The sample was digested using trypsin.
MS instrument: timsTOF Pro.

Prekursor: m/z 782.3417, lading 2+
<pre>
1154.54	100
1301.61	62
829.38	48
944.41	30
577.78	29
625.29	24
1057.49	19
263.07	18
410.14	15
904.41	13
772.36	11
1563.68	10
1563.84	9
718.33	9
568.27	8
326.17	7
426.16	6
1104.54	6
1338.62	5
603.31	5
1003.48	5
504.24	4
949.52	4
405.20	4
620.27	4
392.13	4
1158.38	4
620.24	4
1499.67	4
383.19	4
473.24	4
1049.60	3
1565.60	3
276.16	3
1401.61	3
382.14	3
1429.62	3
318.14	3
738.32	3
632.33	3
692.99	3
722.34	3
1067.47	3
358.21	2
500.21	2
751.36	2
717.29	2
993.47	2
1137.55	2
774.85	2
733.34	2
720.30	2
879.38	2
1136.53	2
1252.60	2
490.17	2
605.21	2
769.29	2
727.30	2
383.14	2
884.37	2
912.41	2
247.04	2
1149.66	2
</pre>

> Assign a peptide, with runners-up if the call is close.
DM(ox)FPLDGFGYETR
Probability: 99%

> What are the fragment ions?
m/z 263.07: b2
m/z 276.16: y2
m/z 358.21: int(FPL)
m/z 382.14: a3
m/z 383.19: int(PLDG)
m/z 392.13: b3-H2O
m/z 405.20: y3
m/z 410.14: b3
m/z 473.24: int(FPLD)
m/z 568.27: y4
m/z 577.78: y10++
m/z 620.27: b5
m/z 625.29: y5
m/z 717.29: b6-H2O
m/z 772.36: y6
m/z 829.38: y7
m/z 944.41: y8
m/z 1057.49: y9
m/z 1136.53: y10-H2O
m/z 1154.54: y10
m/z 1301.61: y11
m/z 1563.68: precursor

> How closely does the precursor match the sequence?
We calculate m/z 782.3428, so the error is -1.5 ppm.

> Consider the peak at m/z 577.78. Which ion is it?
mz=577.78; ion=y10++; description=the last 10 residues (PLDGFGYETR), charge 2+

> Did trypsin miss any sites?
None.